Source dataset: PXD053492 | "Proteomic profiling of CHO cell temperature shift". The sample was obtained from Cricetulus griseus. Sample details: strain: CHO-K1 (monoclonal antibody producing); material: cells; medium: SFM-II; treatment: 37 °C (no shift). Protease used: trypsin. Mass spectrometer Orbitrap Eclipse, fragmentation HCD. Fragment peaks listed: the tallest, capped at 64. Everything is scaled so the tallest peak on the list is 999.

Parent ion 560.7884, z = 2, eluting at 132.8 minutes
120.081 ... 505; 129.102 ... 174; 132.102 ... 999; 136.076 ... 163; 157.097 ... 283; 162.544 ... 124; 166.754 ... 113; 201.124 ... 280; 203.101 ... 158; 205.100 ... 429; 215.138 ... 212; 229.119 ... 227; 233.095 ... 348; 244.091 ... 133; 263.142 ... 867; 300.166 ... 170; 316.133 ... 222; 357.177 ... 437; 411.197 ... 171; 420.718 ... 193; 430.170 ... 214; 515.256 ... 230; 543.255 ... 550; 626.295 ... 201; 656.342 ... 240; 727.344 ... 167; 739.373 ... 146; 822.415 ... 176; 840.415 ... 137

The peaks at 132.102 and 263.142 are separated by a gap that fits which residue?
Gap 131.040: methionine (M), residue mass 131.040.

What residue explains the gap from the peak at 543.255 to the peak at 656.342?
Here the gap is 113.087, a match for leucine or isoleucine (L/I) with its residue mass of 113.084.

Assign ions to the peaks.
132.102 -> y1; 201.124 -> a2; 203.101 -> internal-TT; 205.100 -> internal-TM-CO; 215.138 -> internal-LT; 229.119 -> b2; 233.095 -> internal-TM; 244.091 -> internal-DQ; 263.142 -> y2; 357.177 -> b3; 430.170 -> internal-DQW; 543.255 -> b4; 656.342 -> b5; 739.373 -> b6-H2O; 840.415 -> b7-H2O

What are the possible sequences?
{"LDQWLTTML": 0.99}